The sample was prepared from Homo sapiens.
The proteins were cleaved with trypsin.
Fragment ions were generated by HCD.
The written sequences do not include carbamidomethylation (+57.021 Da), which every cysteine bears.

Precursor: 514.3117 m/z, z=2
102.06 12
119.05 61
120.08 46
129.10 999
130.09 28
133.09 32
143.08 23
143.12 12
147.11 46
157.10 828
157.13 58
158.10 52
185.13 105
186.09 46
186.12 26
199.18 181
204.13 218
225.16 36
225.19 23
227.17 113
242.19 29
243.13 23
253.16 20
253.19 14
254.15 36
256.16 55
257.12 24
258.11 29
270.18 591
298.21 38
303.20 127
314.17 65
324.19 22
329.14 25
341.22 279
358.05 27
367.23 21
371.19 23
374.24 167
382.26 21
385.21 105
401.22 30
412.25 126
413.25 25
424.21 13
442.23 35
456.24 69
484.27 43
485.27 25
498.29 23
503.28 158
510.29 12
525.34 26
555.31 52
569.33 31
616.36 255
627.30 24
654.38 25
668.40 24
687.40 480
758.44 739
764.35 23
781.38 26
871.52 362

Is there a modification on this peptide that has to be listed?
Yes. To be listed: carbamylation on the N-terminus.

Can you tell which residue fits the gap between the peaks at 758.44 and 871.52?
With a residue mass of 113.08, leucine or isoleucine (L/I) matches the gap of 113.08.

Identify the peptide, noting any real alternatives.
(+43.01)-ILAALEAVGK [99%]

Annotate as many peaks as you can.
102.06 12 imm(E)
119.05 61 ?
120.08 46 ?
129.10 999 a_1+
130.09 28 y_1-NH3+
133.09 32 ?
143.08 23 internal-AA
143.12 12 ?
147.11 46 y_1+
157.10 828 b_1+
157.13 58 internal-LA-CO
158.10 52 b_1+ iso1
185.13 105 internal-LA
186.09 46 ?
186.12 26 y_2-H2O+
199.18 181 ?
204.13 218 y_2+
225.16 36 ?
225.19 23 ?
227.17 113 ?
242.19 29 a_2+
243.13 23 internal-LE
253.16 20 ?
253.19 14 ?
254.15 36 ?
256.16 55 internal-LAA
257.12 24 ?
258.11 29 ?
270.18 591 b_2+
298.21 38 ?
303.20 127 y_3+
314.17 65 internal-ALE
324.19 22 ?
329.14 25 ?
341.22 279 b_3+
358.05 27 ?
367.23 21 ?
371.19 23 ?
374.24 167 y_4+
382.26 21 ?
385.21 105 internal-AALE
401.22 30 ?
412.25 126 b_4+
413.25 25 ?
424.21 13 ?
442.23 35 ?
456.24 69 ?
484.27 43 ?
485.27 25 y_5-H2O+
498.29 23 ?
503.28 158 y_5+
510.29 12 ?
525.34 26 b_5+
555.31 52 ?
569.33 31 ?
616.36 255 y_6+
627.30 24 ?
654.38 25 b_6+
668.40 24 ?
687.40 480 y_7+
758.44 739 y_8+
764.35 23 ?
781.38 26 ?
871.52 362 y_9+

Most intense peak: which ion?
What appears at m/z 129.10 is a_1+, namely the first residue (I), charge 1+, minus CO.

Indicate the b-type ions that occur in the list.
b1, b2, b3, b4, b5 and b6.

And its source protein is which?
1-phosphatidylinositol 4,5-bisphosphate phosphodiesterase beta-4 (PLCB4, Q15147), residues 79 to 88.